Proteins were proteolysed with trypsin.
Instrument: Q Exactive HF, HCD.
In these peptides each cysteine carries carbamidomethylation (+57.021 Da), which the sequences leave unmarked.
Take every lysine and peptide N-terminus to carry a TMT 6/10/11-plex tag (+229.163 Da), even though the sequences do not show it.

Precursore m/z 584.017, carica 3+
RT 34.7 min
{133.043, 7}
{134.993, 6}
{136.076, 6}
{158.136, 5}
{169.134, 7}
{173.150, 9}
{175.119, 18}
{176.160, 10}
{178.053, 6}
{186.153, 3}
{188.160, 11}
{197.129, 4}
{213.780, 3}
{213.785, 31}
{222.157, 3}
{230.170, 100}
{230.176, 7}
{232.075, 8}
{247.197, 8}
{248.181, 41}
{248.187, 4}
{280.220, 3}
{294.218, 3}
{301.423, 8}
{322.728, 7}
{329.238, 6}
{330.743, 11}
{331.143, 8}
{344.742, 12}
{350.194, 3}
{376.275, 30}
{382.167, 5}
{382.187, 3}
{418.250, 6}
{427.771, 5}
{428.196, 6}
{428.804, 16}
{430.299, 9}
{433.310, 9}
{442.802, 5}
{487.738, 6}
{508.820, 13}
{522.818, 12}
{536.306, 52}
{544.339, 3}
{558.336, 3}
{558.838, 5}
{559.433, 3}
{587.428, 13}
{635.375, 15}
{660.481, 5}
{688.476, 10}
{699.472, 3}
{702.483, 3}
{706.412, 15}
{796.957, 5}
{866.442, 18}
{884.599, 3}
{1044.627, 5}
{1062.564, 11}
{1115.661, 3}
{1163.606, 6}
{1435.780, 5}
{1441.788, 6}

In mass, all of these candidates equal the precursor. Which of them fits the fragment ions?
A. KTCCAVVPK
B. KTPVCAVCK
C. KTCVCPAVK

B, which is KTPVCAVCK.

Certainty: 0.99
Interpreted peaks:
cleaved tag	230.17
y_2	536.31
y_1	376.28
y_5	866.44
y_3	635.38
y_4	706.41
b_1	587.43
b_5++	522.82
b_2++	344.74
y_7	1062.56
b_2	688.48
internal-VCA	331.14
C(cam) immonium	133.04
y_8	1163.61
internal-PVCA	428.20
b_4++	442.80
b_5	1044.63
a_2	660.48
a_1	559.43
b_6++	558.34
b_6	1115.66
b_4	884.60
b_1++	294.22